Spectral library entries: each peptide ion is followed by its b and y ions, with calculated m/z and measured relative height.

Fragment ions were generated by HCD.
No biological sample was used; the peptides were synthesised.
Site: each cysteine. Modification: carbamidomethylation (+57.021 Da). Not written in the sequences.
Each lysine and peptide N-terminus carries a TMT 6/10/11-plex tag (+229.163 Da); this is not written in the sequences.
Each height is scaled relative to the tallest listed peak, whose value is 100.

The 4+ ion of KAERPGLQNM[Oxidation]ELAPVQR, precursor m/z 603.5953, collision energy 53
175.119 100 y1
250.153 10 y4^2+
294.218 5 b1^2+
303.178 19 y2
315.208 2 b4^3+
329.736 6 b2^2+
342.214 3 y6^2+
366.566 3 b6^3+
394.258 21 b3^2+
402.246 18 y3
404.261 5 b7^3+
446.947 18 b8^3+
472.308 8 b4^2+
484.961 19 b9^3+
499.299 59 y4
549.345 7 b6^2+
570.336 36 y5
587.428 8 b1
605.887 8 b7^2+
658.465 5 b2
669.917 11 b8^2+
683.420 18 y6
726.938 17 b9^2+
787.508 5 b3
812.462 9 y7

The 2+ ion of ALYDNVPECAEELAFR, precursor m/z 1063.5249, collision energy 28
175.119 18 y1
301.207 35 b1
322.187 3 y2
393.224 7 y3
414.291 41 b2
506.309 19 y4
577.355 22 b3
635.351 17 y5
692.382 83 b4
764.394 2 y6
806.425 40 b5
835.431 4 y7
905.493 100 b6
995.461 12 y8
1002.546 2 b7
1124.504 4 y9
1131.588 9 b8
1221.557 80 y10
1291.619 2 b9
1320.625 10 y11
1362.656 3 b10
1434.668 36 y12
1491.699 3 b11
1549.695 9 y13
1712.758 8 y14
1825.843 2 y15

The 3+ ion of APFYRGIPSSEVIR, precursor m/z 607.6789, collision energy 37
175.119 83 y1
288.203 6 y2
301.207 43 b1
387.271 23 y3
394.219 27 y7^2+
398.260 2 b2
432.750 29 b5^2+
461.261 10 b6^2+
516.314 3 y4
517.803 13 b7^2+
545.328 29 b3
603.346 10 y5
609.845 7 b9^2+
638.854 4 y11^2+
653.361 13 b10^2+
690.378 17 y6
708.392 16 b4
712.388 3 y12^2+
717.883 100 b11^2+
760.915 43 y13^2+
767.417 46 b12^2+
787.431 85 y7
823.959 17 b13^2+
900.515 3 y8
957.536 23 y9

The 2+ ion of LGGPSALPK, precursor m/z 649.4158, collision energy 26
343.254 42 b1
400.276 18 b2
457.297 25 b3
473.328 100 y2
586.413 13 y3
641.382 8 b5
657.450 9 y4
712.419 23 b6
825.503 59 b7
841.534 21 y6
898.556 19 y7
955.577 36 y8

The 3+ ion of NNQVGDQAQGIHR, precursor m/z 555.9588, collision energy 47
156.593 4 y2^2+
175.119 55 y1
213.135 1 y3^2+
312.178 49 y2
344.213 57 b1
425.262 6 y3
458.256 58 b2
482.283 36 y4
586.315 100 b3
610.342 22 y5
681.379 22 y6
685.383 14 b4
742.405 6 b5
809.438 12 y7
857.431 18 b6
924.465 4 y8
981.486 11 y9
985.490 3 b7

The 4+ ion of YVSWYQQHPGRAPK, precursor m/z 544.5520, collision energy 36
376.276 26 y1
393.234 16 b1
427.774 100 y6^2+
473.328 16 y2
492.302 21 b2
496.304 42 y7^2+
560.333 37 y8^2+
579.334 53 b3
624.362 42 y9^2+
705.894 26 y10^2+
765.413 42 b4
854.541 11 y6
928.477 21 b5
1056.535 11 b6
1184.594 5 b7

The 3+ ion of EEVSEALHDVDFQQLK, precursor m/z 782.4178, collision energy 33
359.213 4 b1
376.276 40 y1
488.255 7 b2
489.360 31 y2
562.793 22 b8^2+
587.324 8 b3
617.418 30 y3
620.306 100 b9^2+
669.841 19 b10^2+
674.356 5 b4
679.867 16 y9^2+
727.354 59 b11^2+
736.409 2 y10^2+
745.477 22 y4
771.927 2 y11^2+
800.888 10 b12^2+
803.398 22 b5
864.918 10 b13^2+
874.436 44 b6
892.545 21 y5
928.947 7 b14^2+
985.489 3 b15^2+
987.520 45 b7
1007.572 24 y6
1106.641 12 y7
1124.578 1 b8
1221.668 16 y8
1239.605 1 b9
1358.727 4 y9

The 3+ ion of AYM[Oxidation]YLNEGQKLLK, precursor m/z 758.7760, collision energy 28
301.207 40 b1
376.276 61 y1
464.271 19 b2
480.355 21 y4^2+
489.360 24 y2
544.384 19 y5^2+
572.895 100 y6^2+
602.444 33 y3
637.416 24 y7^2+
694.437 27 y8^2+
750.979 20 y9^2+
832.511 28 y10^2+
836.942 22 b10^2+
893.484 21 b11^2+
950.026 29 b12^2+
987.560 16 y12^2+
1130.539 17 b7

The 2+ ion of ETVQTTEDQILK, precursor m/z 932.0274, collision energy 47
359.213 100 b1
376.276 45 y1
460.260 100 b2
489.360 30 y2
559.329 46 b3
602.444 8 y3
687.387 33 b4
730.502 4 y4
788.435 8 b5
889.483 3 b6
1018.525 2 b7
1133.552 8 b8

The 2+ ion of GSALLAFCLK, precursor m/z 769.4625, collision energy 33
287.192 16 b1
374.224 24 b2
376.276 80 y1
445.261 58 b3
489.360 36 y2
558.345 100 b4
649.390 60 y3
671.429 93 b5
742.466 84 b6
796.459 68 y4
867.496 93 y5
889.534 43 b7
980.580 54 y6
1049.565 29 b8
1093.664 20 y7
1162.649 18 b9
1164.701 13 y8
1251.733 8 y9

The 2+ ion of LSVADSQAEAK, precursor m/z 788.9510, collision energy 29
343.254 46 b1
376.276 26 y1
430.286 23 b2
447.313 42 y2
529.355 28 b3
576.355 12 y3
600.392 25 b4
647.393 17 y4
715.419 100 b5
802.451 12 b6
862.483 93 y6
930.509 7 b7
977.510 26 y7
1001.547 11 b8
1048.547 35 y8
1130.589 34 b9
1147.616 16 y9
1201.626 16 b10
1234.648 44 y10

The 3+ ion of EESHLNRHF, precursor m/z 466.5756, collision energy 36
166.086 15 y1
303.145 17 y2
343.690 4 y5^2+
356.677 26 b4^2+
359.213 27 b1
412.220 5 y6^2+
413.219 3 b5^2+
455.736 4 y7^2+
459.246 7 y3
470.240 6 b6^2+
488.255 66 b2
548.291 32 b7^2+
573.289 56 y4
575.287 100 b3
616.820 5 b8^2+
686.373 66 y5
712.346 23 b4
823.432 5 y6
825.430 4 b5
910.464 3 y7
939.473 7 b6